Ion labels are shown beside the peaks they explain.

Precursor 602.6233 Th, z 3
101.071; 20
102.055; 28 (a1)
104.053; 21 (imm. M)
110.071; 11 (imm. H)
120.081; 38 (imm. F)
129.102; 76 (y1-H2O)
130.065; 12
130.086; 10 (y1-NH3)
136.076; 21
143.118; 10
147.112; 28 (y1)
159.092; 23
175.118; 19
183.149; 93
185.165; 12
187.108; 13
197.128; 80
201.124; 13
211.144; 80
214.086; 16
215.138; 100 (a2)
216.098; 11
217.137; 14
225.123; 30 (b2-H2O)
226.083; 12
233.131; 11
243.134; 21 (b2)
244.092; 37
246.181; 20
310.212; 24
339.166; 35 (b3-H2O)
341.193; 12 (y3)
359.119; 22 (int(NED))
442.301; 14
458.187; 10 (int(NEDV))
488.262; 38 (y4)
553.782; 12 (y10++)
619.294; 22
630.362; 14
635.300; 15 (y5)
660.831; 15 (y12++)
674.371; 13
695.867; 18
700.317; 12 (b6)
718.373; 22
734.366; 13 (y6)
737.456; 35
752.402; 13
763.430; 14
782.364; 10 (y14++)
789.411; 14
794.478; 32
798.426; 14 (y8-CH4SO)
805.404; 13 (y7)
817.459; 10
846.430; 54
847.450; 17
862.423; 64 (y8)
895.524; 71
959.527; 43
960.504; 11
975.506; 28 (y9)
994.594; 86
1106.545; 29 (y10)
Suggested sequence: ELNEDVMLGAVM[Oxidation]FGHK (prob. 90%); else ELNEDVM[Oxidation]LGAVMFGHK (prob. 10%)
Same sequence; the site is what is uncertain.
Modifications: oxidation on M12
Precursor error: -0.4 ppm
Matched intensity: 40%
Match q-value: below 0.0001
Observed mass: 1804.848 Da
Order not fixed by the main ion series: E1-L2, N3-E4, D5-V6, G14-H15

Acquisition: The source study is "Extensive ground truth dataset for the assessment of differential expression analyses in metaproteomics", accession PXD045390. Digestion of the proteins employed trypsin. Setup: Orbitrap Exploris 480, HCD.